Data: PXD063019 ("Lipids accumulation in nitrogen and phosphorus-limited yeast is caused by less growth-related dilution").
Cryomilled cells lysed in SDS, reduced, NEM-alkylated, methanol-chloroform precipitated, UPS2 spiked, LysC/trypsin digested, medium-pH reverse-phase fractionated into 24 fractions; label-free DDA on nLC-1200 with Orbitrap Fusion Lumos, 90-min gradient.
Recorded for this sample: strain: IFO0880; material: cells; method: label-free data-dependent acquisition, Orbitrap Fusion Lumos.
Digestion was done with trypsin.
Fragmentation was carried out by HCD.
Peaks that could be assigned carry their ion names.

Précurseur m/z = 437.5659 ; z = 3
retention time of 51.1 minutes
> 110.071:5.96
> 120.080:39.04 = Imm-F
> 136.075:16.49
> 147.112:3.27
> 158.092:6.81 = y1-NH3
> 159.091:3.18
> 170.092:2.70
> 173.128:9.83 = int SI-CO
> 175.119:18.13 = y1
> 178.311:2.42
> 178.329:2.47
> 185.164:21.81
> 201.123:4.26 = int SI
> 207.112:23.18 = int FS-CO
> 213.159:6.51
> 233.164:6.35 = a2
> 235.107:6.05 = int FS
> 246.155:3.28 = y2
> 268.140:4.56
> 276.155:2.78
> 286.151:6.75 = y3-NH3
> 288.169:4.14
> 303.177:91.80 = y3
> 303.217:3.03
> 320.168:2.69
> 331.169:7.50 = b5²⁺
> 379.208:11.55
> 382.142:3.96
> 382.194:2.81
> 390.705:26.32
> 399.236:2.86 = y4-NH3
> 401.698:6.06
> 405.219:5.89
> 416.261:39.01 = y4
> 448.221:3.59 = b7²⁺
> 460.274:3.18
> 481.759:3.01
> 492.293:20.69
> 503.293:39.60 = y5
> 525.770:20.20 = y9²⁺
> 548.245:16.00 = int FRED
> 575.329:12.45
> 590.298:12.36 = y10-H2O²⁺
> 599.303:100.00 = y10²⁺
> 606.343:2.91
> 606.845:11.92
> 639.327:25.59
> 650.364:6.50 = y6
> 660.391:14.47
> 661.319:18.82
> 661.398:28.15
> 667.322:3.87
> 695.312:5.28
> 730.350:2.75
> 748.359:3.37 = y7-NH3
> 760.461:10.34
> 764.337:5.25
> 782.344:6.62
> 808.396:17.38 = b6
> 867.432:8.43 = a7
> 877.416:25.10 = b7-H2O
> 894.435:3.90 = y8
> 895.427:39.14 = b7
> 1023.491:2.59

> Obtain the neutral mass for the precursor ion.
Neutral mass: 1309.676 Da; formula: (m/z − 1.00728) × 3.

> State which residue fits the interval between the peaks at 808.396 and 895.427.
Measured gap 87.031 versus residue mass 87.032: a match to serine (S).

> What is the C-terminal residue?
That is arginine (R).

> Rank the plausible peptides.
IFREDFSIGAR (confident, 99%)

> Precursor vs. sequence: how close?
Calculated m/z 437.5666 implies an error of -1.5 ppm.